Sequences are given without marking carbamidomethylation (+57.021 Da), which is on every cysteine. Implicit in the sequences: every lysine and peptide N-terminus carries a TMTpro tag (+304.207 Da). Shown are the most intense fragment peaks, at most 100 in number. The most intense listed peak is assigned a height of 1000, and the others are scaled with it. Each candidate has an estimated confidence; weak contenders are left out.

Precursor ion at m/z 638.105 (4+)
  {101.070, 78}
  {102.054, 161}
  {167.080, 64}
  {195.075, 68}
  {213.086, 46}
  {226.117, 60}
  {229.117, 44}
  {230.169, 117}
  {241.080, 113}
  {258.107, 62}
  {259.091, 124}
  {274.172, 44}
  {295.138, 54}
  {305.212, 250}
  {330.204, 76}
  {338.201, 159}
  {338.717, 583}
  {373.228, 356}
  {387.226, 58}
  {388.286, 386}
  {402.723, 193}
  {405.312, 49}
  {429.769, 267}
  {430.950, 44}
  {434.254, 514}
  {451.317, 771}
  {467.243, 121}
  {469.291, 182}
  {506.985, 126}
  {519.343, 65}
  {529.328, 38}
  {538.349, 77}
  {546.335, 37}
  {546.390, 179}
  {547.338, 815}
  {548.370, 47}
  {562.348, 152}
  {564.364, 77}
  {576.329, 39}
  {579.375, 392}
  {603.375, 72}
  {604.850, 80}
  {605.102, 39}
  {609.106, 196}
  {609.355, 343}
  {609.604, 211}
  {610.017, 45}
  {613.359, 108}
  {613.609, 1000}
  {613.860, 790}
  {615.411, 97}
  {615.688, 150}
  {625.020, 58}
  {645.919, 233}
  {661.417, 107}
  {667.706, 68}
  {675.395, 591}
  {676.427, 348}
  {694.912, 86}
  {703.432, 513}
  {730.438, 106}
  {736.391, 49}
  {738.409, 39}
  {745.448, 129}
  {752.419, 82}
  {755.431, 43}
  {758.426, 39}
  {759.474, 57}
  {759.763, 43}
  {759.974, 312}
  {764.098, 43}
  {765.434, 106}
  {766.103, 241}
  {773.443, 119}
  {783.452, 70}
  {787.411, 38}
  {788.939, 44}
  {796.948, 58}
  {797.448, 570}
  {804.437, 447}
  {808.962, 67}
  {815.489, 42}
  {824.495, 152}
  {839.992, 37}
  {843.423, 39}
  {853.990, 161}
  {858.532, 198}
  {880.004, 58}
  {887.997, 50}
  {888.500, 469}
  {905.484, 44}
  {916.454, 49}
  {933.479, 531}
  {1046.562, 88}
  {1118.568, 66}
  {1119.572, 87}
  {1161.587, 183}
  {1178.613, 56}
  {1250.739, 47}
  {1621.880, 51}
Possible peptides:
1. EIQEELDKLS(ph)PQK	99%
Chemical formula: C91[13C]21H189N20[15N]6O37P | Monoisotopic mass: 2548.3971 Da | Matched intensity: 71% | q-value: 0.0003
Fragment matches:
| m/z | ion |
|---|---|
| 451.317 | y1 |
| 579.375 | y2 |
| 676.427 | y3 |
| 338.717 | y3++ |
| 843.423 | y4 |
| 694.912 | y6++ |
| 752.419 | y7++ |
| 808.962 | y8++ |
| 434.254 | b1 |
| 547.338 | b2 |
| 675.395 | b3 |
| 804.437 | b4 |
| 933.479 | b5 |
| 1046.562 | b6 |
| 1161.587 | b7 |
| 797.448 | b8++ |
| 853.990 | b9++ |
| 562.348 | y2-NH3 |
| 330.204 | y3-NH3++ |
| 745.448 | y4-H3PO4 |
| 373.228 | y4-H3PO4++ |
| 858.532 | y5-H3PO4 |
| 429.769 | y5-H3PO4++ |
| 645.919 | y6-H3PO4++ |
| 703.432 | y7-H3PO4++ |
| 759.974 | y8-H3PO4++ |
| 824.495 | y9-H3PO4++ |
| 529.328 | b2-H2O |
| 787.411 | b4-NH3 |
| 916.454 | b5-NH3 |
| 788.939 | b8-NH3++ |
| 888.500 | b10-H3PO4++ |
| 519.343 | a2 |
| 905.484 | a5 |
| 613.609 | parent-H3PO4++++ |
| 226.117 | int(PQ) |
| 229.117 | int(LD) |
| 241.080 | int(EE-H2O) |
| 258.107 | int(QE) |
| 259.091 | int(EE) |
| 546.390 | int(KL) |
| 661.417 | int(LDK) |
| 101.070 | immonium Q |
| 102.054 | immonium E |
| 305.212 | cleaved tag |
| 613.860 | parent-H3PO4++++ iso1 |

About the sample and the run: Proteolysis: trypsin. For these spectra the fragmentation method was HCD.